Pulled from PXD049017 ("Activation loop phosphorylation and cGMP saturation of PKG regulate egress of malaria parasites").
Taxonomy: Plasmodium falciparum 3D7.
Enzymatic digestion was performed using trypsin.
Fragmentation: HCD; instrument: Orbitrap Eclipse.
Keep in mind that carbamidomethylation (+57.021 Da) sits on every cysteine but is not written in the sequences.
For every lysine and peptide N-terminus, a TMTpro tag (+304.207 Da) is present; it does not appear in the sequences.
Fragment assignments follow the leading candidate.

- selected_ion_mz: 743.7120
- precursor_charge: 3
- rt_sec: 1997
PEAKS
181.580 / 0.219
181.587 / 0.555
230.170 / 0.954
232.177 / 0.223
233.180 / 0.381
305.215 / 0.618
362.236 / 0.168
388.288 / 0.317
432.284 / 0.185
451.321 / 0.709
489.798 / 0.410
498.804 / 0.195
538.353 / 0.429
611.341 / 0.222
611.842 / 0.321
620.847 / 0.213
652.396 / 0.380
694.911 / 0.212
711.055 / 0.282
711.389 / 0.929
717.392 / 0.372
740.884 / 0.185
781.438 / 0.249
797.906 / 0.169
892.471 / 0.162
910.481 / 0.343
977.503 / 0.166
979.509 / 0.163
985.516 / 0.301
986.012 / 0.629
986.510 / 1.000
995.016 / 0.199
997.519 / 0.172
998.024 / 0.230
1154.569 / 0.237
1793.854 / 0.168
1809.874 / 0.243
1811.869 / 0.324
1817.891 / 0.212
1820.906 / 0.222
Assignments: 305.215 [tag ion], 362.236 [b1], 432.284 [b3-H3PO4 2+], 451.321 [y1], 489.798 [b4-H3PO4 2+], 538.353 [y2], 611.341 [b6-H3PO4 2+], 611.842 [b6-H3PO4 2+ isotope], 652.396 [y3], 711.055 [p-H3PO4 3+], 781.438 [y4], 892.471 [y5-H2O], 910.481 [y5]
Best hit: GKS[Phospho]DQDEENSK (confidence 99%)
Molecular formula: C71[13C]21H153N18[15N]6O36P
Mass error: -0.1 ppm
Matched intensity: 33%
Bond coverage: 6 of 10
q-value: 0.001